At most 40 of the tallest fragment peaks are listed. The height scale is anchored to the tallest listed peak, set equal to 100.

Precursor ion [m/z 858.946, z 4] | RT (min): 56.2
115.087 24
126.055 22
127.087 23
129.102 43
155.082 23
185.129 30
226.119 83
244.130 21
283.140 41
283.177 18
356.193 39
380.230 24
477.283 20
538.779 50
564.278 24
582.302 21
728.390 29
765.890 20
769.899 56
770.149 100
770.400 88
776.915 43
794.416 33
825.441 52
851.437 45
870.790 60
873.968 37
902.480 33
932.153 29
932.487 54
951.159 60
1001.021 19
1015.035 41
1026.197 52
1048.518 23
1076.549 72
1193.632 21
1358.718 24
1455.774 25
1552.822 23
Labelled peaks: 794.416: y(8) | 851.437: y(9) | 1076.549: y(11) | 538.779: y(11)++ | 1358.718: y(14) | 1455.774: y(15) | 728.390: y(15)++ | 1552.822: y(16) | 776.915: y(16)++ | 825.441: y(17)++ | 873.968: y(18)++ | 902.480: y(19)++ | 1015.035: y(21)++ | 870.790: y(27)+++ | 932.153: y(29)+++ | 951.159: y(30)+++ | 1026.197: y(32)+++ | 185.129: b(2) | 356.193: b(4) | 129.102: y(1)-H2O | 244.130: y(2)-NH3 | 564.278: b(6)-NH3 | 127.087: internal GP-CO | 155.082: internal GP | 226.119: internal PQ | 283.140: internal PQG | 283.177: internal PGK | 380.230: internal PPGK | 477.283: internal PPPGK | 582.302: internal PQGGNK | 932.487: y(29)+++ iso1
Candidates, best first:
- IAGNPQGPSPQGGNKPQGPPPPPGKPQGPPPQGGNK isolated at M+1 (confidence 0.75)
- IAGNPQGPSPQGGN[Deamidated]KPQGPPPPPGKPQGPPPQGGNK (confidence 0.05)
- IAGNPQ[Deamidated]GPSPQGGNKPQGPPPPPGKPQGPPPQGGNK (confidence 0.05)
Source protein: Basic salivary proline-rich protein 1 (PRB1, P04280) | Measured neutral mass: 3431.755 Da (M+1 peak)

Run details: In terms of species, the sample is from Homo sapiens. The sample: material: stimulated saliva; extract: LysC and trypsin digest; method: nano-LC C18 reversed phase, Q Exactive HF, top12 DDA HCD. The technique used to fragment the peptides was HCD.